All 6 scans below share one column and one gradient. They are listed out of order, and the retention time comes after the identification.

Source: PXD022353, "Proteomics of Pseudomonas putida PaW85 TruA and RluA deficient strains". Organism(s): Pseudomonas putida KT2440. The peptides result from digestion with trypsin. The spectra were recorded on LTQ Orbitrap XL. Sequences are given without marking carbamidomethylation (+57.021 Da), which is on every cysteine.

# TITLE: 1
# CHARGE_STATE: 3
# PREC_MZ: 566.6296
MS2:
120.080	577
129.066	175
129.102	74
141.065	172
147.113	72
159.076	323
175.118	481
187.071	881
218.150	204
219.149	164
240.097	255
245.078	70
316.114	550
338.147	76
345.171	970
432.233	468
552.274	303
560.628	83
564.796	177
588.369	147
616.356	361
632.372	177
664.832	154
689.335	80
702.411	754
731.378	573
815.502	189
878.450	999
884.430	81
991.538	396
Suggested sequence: QQIAEHLFDALWAR
Est. probability: 0.99
Ions assigned:
* 120.080 = F immonium
* 159.076 = DA-CO internal
* 175.118 = y1
* 187.071 = DA internal
* 240.097 = b2-NH3
* 345.171 = b6-H2O²⁺
* 432.233 = y3
* 552.274 = b5-H2O
* 560.628 = prec-H2O³⁺
* 564.796 = y9²⁺
* 616.356 = y5
* 664.832 = y11²⁺
* 689.335 = b6-H2O
* 731.378 = y6
* 878.450 = y7
* 991.538 = y8
Elution time: 213.8 minutes

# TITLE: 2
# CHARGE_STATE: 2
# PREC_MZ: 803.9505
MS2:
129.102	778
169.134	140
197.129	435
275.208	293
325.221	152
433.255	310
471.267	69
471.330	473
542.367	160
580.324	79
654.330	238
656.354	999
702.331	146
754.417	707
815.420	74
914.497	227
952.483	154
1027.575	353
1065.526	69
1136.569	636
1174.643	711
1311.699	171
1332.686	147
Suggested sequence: VPVHFINEEAPVKK
Est. probability: 0.99
Ions assigned:
* 129.102 = y1-H2O
* 169.134 = a2
* 197.129 = b2
* 275.208 = y2
* 325.221 = PVK internal
* 433.255 = b4
* 471.330 = y4
* 542.367 = y5
* 580.324 = b5
* 656.354 = y11²⁺
* 754.417 = y13²⁺
* 914.497 = y8
* 1027.575 = y9
* 1065.526 = b9
* 1136.569 = b10
* 1174.643 = y10
* 1311.699 = y11
* 1332.686 = b12
Elution time: 82.5 minutes

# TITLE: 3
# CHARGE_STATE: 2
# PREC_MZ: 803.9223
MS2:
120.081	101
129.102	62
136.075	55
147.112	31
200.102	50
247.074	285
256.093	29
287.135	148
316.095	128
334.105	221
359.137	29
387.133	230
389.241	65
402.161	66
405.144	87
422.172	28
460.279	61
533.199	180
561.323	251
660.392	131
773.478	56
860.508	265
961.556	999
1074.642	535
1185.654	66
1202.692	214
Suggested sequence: MDSAQITSLVTALEK
Est. probability: 0.99
Ions assigned:
* 129.102 = y1-H2O
* 147.112 = y1
* 200.102 = AQ internal
* 247.074 = b2
* 287.135 = SAQ internal
* 316.095 = b3-H2O
* 334.105 = b3
* 387.133 = b4-H2O
* 389.241 = y3
* 402.161 = DSAQ internal
* 405.144 = b4
* 460.279 = y4
* 533.199 = b5
* 561.323 = y5
* 660.392 = y6
* 773.478 = y7
* 860.508 = y8
* 961.556 = y9
* 1074.642 = y10
* 1202.692 = y11
Elution time: 220.3 minutes

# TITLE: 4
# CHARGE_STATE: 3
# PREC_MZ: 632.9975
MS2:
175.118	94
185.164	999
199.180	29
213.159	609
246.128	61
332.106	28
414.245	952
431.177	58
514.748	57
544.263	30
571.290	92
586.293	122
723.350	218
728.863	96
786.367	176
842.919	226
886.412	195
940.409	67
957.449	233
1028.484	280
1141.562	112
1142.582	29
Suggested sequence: VLLDTDVLAAYHGDPAAR
Est. probability: 0.99
Ions assigned:
* 175.118 = y1
* 185.164 = a2
* 213.159 = b2
* 332.106 = DTD internal
* 414.245 = y4
* 431.177 = DTDV internal
* 514.748 = y10²⁺
* 571.290 = y11²⁺
* 586.293 = y6
* 723.350 = y7
* 728.863 = y14²⁺
* 786.367 = y15²⁺
* 842.919 = y16²⁺
* 886.412 = y8
* 957.449 = y9
* 1028.484 = y10
* 1141.562 = y11
Elution time: 161.8 minutes

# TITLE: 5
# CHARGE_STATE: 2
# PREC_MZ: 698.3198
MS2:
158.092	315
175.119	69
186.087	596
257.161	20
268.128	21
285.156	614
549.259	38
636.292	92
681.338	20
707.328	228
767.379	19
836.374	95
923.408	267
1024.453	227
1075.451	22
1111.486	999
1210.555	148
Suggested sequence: NAVSTSEASSEASR
Est. probability: 0.99
Ions assigned:
* 158.092 = a2
* 175.119 = y1
* 186.087 = b2
* 257.161 = a3
* 268.128 = b3-NH3
* 285.156 = b3
* 549.259 = y5
* 636.292 = y6
* 707.328 = y7
* 836.374 = y8
* 923.408 = y9
* 1024.453 = y10
* 1111.486 = y11
* 1210.555 = y12
Elution time: 38.9 minutes

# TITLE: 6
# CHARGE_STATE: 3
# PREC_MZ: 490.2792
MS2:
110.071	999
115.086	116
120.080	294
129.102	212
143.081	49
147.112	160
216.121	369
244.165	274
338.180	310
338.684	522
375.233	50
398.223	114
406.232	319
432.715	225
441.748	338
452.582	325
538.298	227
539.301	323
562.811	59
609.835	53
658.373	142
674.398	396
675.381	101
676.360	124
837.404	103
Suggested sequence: RYVIAAHAIETPK
Est. probability: 0.99
Ions assigned:
* 110.071 = H immonium
* 115.086 = AA-CO internal
* 129.102 = y1-H2O
* 143.081 = AA internal
* 147.112 = y1
* 244.165 = y2
* 398.223 = y7²⁺
* 406.232 = b7²⁺
* 441.748 = b8²⁺
* 562.811 = b10²⁺
* 658.373 = y6
* 674.398 = b6
Elution time: 77.5 minutes